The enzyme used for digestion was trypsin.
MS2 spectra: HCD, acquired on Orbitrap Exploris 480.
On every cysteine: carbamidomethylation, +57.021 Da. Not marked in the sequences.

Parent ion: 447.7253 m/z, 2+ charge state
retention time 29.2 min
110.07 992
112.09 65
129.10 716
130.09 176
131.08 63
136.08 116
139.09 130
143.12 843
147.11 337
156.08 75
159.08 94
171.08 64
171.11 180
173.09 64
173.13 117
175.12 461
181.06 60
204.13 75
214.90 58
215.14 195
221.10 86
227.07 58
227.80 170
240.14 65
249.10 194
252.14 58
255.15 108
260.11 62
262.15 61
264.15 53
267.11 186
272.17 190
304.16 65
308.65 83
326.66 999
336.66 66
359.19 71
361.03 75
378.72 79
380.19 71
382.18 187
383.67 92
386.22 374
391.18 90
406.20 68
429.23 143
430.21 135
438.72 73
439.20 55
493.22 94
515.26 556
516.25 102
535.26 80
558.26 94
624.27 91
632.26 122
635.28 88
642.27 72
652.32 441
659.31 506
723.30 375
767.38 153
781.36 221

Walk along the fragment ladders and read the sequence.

The 2+ precursor at m/z 447.7253 corresponds to a neutral mass of 893.436 Da.

Beginning at water plus a proton (19.018), read the y ions from the C-terminus:
y1 175.12: +156.10 = R
y2 272.17: +97.05 = P
y3 386.22: +114.05 = N
y4 515.26: +129.04 = E
y5 652.32: +137.06 = H
y6 781.36: +129.04 = E
From the last y ion up to MH+: 113.08 = L/I

The peptide in the match is LEHENPR, at 893.436 Da by calculation. Caveat: nothing in these steps tells L from I.

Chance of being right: 99%
Fragment assignments:
mz,ion
110.07,imm(H)
112.09,imm(R-NH3)
175.12,y1
215.14,a2
249.10,int EH-H2O
255.15,y2-NH3
267.11,int EH
272.17,y2
326.66,y5++
380.19,b3
382.18,y6-H2O++
386.22,y3
391.18,y6++
438.72,precursor-H2O++
515.26,y4
652.32,y5
781.36,y6